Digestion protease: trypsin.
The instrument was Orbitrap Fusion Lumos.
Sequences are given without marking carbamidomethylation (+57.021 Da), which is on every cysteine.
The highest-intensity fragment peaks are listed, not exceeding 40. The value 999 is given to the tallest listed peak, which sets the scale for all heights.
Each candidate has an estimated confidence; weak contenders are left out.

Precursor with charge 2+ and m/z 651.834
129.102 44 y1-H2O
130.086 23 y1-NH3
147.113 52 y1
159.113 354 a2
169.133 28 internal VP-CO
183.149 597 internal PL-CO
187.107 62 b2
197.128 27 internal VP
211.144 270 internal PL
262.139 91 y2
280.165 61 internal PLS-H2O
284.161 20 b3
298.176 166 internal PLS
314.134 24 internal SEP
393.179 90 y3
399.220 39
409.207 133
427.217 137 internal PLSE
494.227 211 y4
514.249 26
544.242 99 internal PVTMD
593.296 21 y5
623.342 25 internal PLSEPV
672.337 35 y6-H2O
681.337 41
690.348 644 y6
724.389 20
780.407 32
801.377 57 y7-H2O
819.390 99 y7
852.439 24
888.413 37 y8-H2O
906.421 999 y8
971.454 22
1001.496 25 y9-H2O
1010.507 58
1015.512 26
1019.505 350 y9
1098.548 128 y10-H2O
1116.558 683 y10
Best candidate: SVPLSEPVTMDK, confident, 99%
Cleavages seen: 10 of 11
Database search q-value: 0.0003
Neutral mass: 1301.653 Da